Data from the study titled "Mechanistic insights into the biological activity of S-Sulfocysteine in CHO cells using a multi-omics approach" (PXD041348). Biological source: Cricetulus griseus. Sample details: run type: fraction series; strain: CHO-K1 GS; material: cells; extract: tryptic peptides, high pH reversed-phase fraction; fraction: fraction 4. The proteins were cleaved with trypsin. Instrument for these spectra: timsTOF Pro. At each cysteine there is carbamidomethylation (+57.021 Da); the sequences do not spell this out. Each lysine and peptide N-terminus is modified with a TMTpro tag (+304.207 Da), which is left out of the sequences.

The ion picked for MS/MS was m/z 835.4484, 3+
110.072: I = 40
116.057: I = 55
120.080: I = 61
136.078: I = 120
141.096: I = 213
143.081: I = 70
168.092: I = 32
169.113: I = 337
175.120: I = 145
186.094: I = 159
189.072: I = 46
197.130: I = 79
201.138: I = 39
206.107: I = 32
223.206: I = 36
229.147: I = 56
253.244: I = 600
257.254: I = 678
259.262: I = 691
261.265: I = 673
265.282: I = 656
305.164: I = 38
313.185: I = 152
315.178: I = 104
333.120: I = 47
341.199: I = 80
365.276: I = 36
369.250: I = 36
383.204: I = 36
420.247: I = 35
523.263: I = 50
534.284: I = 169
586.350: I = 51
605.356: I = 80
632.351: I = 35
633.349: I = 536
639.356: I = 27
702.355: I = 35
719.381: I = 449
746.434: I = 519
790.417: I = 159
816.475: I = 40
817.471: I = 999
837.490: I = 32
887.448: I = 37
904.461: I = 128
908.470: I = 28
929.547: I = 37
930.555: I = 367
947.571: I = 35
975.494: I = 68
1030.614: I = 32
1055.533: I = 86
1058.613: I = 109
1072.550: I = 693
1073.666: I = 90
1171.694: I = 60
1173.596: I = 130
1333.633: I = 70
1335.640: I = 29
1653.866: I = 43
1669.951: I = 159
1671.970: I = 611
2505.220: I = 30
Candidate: DNVLALQLCTPANAPVGQYR
Certainty: 99%
Elemental formula: C103[13C]7H179N29[15N]2O33S
Intensity explained: 44%
Bonds covered: 15 of 19
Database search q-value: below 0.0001
Protein match: Protein-glutamine gamma-glutamyltransferase 2 (Tgm2, G3GXZ0)
Position in protein: 97-116
Neutral mass: 2503.323 Da
Residues the ladder does not order: D1-N2, P15-V16, G17-Y19
Matched peaks: 175.120 y1 | 313.185 internal ALQ | 523.263 y4 | 534.284 b2 | 605.356 a3 | 633.349 b3 | 702.355 y6-NH3 | 719.381 y6 | 746.434 b4 | 790.417 y7 | 817.471 b5 | 904.461 y8 | 930.555 b6 | 975.494 y9 | 1030.614 a7 | 1055.533 y10-NH3 | 1058.613 b7 | 1072.550 y10 | 1171.694 b8 | 1173.596 y11 | 1333.633 y12